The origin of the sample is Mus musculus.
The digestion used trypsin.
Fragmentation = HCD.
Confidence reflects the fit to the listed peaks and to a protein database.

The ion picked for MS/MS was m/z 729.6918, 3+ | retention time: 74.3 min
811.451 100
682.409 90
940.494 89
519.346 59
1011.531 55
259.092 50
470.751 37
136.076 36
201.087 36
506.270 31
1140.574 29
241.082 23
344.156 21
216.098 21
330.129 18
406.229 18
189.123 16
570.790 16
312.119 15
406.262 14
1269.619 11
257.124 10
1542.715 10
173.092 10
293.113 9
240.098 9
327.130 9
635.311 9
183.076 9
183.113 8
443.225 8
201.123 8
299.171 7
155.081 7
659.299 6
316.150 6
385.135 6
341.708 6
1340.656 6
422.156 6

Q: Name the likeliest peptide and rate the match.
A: (+304.21)-TLYEEAEEASDISQQVA
Match confidence: near certain, 99%

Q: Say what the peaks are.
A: imm. Y at 136.076, EA-CO internal at 173.092, EA-H2O internal at 183.076, IS-H2O internal at 183.113, y2+ at 189.123, EA internal at 201.087, IS internal at 201.123, SQ internal at 216.098, EE-H2O internal at 241.082, QQ internal at 257.124, EE internal at 259.092, YE internal at 293.113, y3-H2O+ at 299.171, EEA-H2O internal at 312.119, SDI internal at 316.150, EEA internal at 330.129, SQQ internal at 344.156, b1+ at 406.262, YEE internal at 422.156, SQQV internal at 443.225, b2+ at 519.346, b3+ at 682.409, b4+ at 811.451, b5+ at 940.494, b6+ at 1011.531, b7+ at 1140.574, b8+ at 1269.619, b9+ at 1340.656, b11+ at 1542.715

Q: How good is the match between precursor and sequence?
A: Compared with the calculated m/z (729.6923), the error amounts to -0.7 ppm.